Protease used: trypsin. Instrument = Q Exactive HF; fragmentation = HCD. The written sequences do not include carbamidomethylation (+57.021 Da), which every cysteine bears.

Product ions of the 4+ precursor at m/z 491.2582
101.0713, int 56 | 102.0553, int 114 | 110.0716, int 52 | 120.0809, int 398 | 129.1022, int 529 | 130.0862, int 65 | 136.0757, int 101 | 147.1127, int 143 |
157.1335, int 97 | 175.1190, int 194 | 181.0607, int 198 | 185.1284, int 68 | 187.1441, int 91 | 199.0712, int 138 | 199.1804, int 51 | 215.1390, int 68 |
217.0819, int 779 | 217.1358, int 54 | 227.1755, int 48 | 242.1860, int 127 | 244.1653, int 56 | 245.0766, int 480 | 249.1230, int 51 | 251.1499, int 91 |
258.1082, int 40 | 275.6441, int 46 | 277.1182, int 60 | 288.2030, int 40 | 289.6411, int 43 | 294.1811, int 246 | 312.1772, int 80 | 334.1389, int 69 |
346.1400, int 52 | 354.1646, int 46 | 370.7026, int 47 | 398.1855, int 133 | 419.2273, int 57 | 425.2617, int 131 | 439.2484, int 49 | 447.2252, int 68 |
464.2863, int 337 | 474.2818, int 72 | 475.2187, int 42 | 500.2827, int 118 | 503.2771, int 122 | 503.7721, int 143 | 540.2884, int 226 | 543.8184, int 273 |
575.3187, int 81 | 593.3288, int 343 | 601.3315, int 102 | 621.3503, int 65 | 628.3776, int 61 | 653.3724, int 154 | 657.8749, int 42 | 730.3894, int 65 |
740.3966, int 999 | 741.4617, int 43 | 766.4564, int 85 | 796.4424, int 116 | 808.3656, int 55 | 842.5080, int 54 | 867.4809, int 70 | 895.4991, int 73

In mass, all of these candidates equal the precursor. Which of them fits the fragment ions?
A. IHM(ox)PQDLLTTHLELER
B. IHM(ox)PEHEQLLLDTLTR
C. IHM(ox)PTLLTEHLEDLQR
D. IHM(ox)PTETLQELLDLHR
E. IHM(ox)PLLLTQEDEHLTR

Best fit: D
b and y ions matched in the spectrum: 4 for A, 4 for B, 3 for C, 9 for D and 3 for E.

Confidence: secure, 99%
Annotation:
175.1190,y(1)
312.1772,y(2)
425.2617,y(3)
540.2884,y(4)
653.3724,y(5)
766.4564,y(6)
895.4991,y(7)
251.1499,b(2)
398.1855,b(3)
439.2484,y(7)-H2O^2
503.2771,y(8)-H2O^2
503.7721,y(8)-NH3^2
289.6411,b(5)-H2O^2
354.1646,b(6)-H2O^2
808.3656,b(7)-H2O
101.0713,immonium Q
102.0553,immonium E
110.0716,immonium H